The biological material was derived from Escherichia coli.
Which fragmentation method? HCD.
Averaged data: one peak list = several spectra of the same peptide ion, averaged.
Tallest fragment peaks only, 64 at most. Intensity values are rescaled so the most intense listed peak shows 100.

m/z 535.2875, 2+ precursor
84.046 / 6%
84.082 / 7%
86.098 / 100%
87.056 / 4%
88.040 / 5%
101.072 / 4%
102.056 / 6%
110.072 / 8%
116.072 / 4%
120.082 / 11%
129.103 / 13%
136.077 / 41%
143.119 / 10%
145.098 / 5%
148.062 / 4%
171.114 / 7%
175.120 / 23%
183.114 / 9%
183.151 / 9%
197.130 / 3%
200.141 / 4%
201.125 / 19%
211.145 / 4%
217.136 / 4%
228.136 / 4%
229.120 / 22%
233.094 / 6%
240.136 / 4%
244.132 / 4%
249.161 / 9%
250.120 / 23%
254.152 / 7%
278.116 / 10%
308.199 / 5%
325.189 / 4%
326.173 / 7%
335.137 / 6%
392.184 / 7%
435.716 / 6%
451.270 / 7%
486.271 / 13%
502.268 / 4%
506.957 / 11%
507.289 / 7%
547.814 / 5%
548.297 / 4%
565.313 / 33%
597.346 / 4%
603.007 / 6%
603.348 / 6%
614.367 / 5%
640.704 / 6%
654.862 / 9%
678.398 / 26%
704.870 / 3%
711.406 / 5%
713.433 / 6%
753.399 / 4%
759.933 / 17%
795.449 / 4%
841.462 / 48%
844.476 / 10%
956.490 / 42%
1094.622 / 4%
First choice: IDYLNYLR
Confidence in the match: high, 99%
PTMs: none
Formula: C50H76N12O14
Monoisotopic mass: 1068.5604 Da
Residues whose order the peaks leave open: Y6-L7
Peak annotations:
86.098,imm(L/I)
87.056,imm(N)
88.040,imm(D)
136.077,imm(Y)
175.120,y1
200.141,internal LN-CO
201.125,a2
228.136,internal LN
229.120,b2
250.120,internal NY-CO
278.116,internal NY
392.184,b3
451.270,y3
565.313,y4
678.398,y5
841.462,y6
956.490,y7